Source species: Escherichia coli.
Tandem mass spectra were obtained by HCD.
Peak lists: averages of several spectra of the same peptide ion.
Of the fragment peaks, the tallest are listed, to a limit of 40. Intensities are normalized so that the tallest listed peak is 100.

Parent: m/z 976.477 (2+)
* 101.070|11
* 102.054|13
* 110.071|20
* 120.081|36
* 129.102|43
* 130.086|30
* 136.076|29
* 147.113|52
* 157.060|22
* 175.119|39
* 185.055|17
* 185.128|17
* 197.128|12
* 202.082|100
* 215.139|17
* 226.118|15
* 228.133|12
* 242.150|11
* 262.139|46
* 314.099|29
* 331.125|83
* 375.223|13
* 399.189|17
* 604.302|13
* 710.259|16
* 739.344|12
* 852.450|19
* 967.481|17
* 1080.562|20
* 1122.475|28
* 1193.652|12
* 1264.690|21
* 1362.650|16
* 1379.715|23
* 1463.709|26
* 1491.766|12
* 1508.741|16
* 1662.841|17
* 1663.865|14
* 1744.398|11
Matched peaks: 102.054 [imm(E)], 129.102 [y1-H2O+], 130.086 [y1-NH3+], 147.113 [y1+], 185.055 [b2-NH3+], 185.128 [int(AL)], 202.082 [b2+], 228.133 [int(NL)], 262.139 [y2+], 314.099 [b3-NH3+], 331.125 [b3+], 375.223 [y3+], 604.302 [y5+], 967.481 [y8+], 1080.562 [y9+], 1122.475 [b10+], 1193.652 [y10+], 1264.690 [y11+], 1362.650 [y12-NH3+], 1379.715 [y12+], 1463.709 [b13+], 1491.766 [y13-NH3+], 1508.741 [y13+]
Possible identities:
* SNELEDALLDLLDNLDK and a sodium ion in place of a proton (+21.982 Da), position not fixed by the fragments (0.99)
Protein match: Zinc chaperone YjiA (yjiA, P24203)
Location: 70-86
Species: Escherichia coli